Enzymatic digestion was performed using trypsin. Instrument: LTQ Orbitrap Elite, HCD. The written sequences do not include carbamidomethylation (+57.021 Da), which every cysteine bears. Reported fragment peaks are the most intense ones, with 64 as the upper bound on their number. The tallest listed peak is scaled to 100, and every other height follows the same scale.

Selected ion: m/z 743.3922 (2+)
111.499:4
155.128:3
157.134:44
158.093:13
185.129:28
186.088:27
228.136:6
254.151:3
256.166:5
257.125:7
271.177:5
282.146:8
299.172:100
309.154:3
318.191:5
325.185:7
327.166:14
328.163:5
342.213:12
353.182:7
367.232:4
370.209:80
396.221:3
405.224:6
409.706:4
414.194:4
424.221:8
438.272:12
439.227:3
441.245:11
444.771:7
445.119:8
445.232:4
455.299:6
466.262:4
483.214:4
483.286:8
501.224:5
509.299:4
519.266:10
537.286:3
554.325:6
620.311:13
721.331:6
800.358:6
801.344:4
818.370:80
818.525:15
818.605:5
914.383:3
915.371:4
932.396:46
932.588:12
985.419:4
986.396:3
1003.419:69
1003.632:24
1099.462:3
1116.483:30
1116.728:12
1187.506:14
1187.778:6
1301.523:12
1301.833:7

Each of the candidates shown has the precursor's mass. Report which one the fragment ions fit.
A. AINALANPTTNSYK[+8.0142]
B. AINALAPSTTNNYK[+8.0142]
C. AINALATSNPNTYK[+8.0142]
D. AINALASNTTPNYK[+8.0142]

A fits best. Looking at matched b and y ions, we get 11 for A, 7 for B, 7 for C and 7 for D.

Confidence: 99%
Annotation: y1 155.128, a2 157.134, b2 185.129, ALA internal 256.166, a3 271.177, b3-17 282.146, b3 299.172, y2 318.191, a4 342.213, b4-17 353.182, b4 370.209, LANP internal 396.221, y3 405.224, y7^2 409.706, NPTT internal 414.194, a5 455.299, b5-17 466.262, b5 483.286, PTTNS internal 501.224, y4 519.266, b6 554.325, y5 620.311